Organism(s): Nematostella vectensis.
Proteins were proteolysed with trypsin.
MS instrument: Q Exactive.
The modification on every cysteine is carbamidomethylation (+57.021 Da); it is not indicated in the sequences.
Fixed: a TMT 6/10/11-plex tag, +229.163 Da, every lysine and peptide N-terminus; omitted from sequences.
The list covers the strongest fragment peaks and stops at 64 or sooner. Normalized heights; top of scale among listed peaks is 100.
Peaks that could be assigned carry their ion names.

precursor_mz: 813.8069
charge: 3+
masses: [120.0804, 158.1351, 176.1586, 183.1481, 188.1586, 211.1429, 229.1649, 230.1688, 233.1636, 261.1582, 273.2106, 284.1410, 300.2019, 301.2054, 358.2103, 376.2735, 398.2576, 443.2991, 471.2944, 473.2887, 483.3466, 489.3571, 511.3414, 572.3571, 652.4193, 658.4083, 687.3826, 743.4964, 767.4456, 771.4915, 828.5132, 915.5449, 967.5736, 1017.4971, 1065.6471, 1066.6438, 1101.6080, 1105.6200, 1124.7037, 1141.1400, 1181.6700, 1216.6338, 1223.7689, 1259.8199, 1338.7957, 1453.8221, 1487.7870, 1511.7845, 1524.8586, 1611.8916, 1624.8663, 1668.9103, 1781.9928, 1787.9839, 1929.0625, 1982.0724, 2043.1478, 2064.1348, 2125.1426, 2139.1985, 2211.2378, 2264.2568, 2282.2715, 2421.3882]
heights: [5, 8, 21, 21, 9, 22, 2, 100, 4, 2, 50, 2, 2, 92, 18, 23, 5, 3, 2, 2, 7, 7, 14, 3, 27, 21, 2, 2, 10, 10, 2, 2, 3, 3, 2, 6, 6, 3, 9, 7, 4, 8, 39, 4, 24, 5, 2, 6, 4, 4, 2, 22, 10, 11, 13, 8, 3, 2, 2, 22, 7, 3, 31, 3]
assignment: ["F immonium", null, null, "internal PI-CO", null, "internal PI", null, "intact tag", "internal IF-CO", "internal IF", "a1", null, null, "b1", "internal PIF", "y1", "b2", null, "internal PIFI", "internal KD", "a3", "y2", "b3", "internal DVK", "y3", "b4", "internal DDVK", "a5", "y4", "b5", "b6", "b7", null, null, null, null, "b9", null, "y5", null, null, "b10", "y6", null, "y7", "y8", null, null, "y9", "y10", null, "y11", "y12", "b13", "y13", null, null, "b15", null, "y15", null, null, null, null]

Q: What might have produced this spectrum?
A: APIFIGSADDVKDYLK
Reliability: 0.99

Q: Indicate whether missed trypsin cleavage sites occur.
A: After K12; 1 in total.

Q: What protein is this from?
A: Fructose-1,6-bisphosphatase isozyme 2 (NEMVEDRAFT_v1g172491, A7SNH7), residues 312 to 327.